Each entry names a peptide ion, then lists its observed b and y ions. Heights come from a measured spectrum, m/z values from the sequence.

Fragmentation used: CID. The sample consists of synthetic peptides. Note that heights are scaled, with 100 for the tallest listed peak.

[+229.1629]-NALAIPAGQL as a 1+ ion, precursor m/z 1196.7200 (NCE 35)
344.213 3 b1
415.250 11 b2
485.272 4 y5
528.334 23 b3
598.356 3 y6
599.371 53 b4
712.456 100 b5
809.508 1 b6
880.545 6 b7
937.567 4 b8
1065.625 17 b9

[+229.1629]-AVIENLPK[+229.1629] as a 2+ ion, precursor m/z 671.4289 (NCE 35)
301.207 26 b1
376.276 15 y1
400.276 34 b2
473.328 100 y2
513.360 22 b3
586.413 12 y3
642.402 29 b4
700.456 25 y4
756.445 32 b5
829.498 25 y5
869.529 55 b6
942.582 30 y6
966.582 2 b7
1041.651 14 y7

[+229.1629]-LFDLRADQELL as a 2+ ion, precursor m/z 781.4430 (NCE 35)
343.254 6 b1
437.771 3 b5^2
473.290 1 b6^2
490.323 5 b2
530.803 38 b7^2
594.832 8 b8^2
605.350 100 b3
617.314 2 y5
659.354 35 b9^2
688.351 1 y6
715.896 37 b10^2
718.434 6 b4
844.452 4 y7
874.535 2 b5
957.536 93 y8
1060.599 8 b7
1072.563 3 y9
1188.657 1 b8
1219.632 7 y10
1317.700 2 b9

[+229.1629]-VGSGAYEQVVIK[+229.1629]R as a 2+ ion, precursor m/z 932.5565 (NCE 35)
329.239 31 b1
386.260 18 b2
473.292 27 b3
486.332 7 y6^2
530.314 29 b4
532.377 20 y2
601.351 42 b5
632.385 2 y8^2
645.461 31 y3
667.903 2 y9^2
696.414 4 y10^2
739.930 11 y11^2
744.529 36 y4
764.414 36 b6
768.441 49 y12^2
843.598 29 y5
845.501 96 b12^2
893.457 80 b7
971.656 67 y6
1021.515 51 b8
1100.699 36 y7
1120.584 49 b9
1219.652 53 b10
1263.762 44 y8
1332.736 33 b11
1334.799 20 y9
1391.821 33 y10
1478.853 20 y11
1535.874 100 y12
1689.994 40 b12

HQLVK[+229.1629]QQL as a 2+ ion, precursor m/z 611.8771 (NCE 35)
239.642 2 b4^2
260.160 2 y2
266.125 28 b2
373.242 2 y4^2
379.209 14 b3
388.219 5 y3
418.271 9 b5^2
422.776 3 y5^2
478.277 22 b4
479.318 12 y6^2
482.301 35 b6^2
543.348 26 y7^2
546.330 100 b7^2
745.477 41 y4
835.535 9 b5
844.545 44 y5
957.629 91 y6
963.594 5 b6
1085.688 13 y7

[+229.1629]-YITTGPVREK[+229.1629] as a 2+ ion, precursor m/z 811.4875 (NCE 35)
376.276 35 y1
393.234 100 b1
429.274 2 y5^2
457.785 6 y6^2
505.318 23 y2
506.318 69 b2
508.309 6 y7^2
558.832 7 y8^2
559.332 18 b8^2
607.365 40 b3
615.374 12 y9^2
623.853 23 b9^2
661.419 14 y3
708.413 27 b4
760.488 4 y4
765.434 26 b5

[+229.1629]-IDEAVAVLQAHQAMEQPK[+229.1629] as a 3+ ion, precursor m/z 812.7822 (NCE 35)
343.254 1 b1
376.276 32 y1
458.281 8 b2
466.757 11 y6^2
473.328 84 y2
530.787 3 y7^2
587.324 5 b3
599.316 26 y8^2
601.387 18 y3
634.835 5 y9^2
658.361 10 b4
688.890 12 b11^2
698.864 11 y10^2
730.430 46 y4
752.920 100 b12^2
757.429 28 b5
788.438 85 b13^2
828.466 28 b6
853.958 12 b14^2
861.470 57 y5
918.480 52 b15^2
925.511 8 y15^2
927.535 42 b7
932.507 91 y6
982.509 79 b16^2
990.033 16 y16^2
1031.035 10 b17^2
1040.619 20 b8
1047.546 14 y17^2
1060.566 29 y7
1168.677 21 b9
1197.625 21 y8
1239.715 24 b10
1268.662 9 y9
1376.774 5 b11
1504.832 2 b12
1509.805 3 y11

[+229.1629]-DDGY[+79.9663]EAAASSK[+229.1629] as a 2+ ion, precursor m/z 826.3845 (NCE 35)
345.197 34 b1
376.276 20 y1
460.224 99 b2
463.308 23 y2
517.246 7 b3
550.340 43 y3
568.265 1 y8^2
621.377 45 y4
654.290 3 y10^2
692.414 31 y5
760.275 19 b4
763.451 61 y6
889.318 34 b5
892.494 18 y7
960.355 28 b6
1031.392 45 b7
1102.429 36 b8
1135.523 3 y8
1189.461 4 b9
1192.545 100 y9
1276.493 4 b10
1307.572 29 y10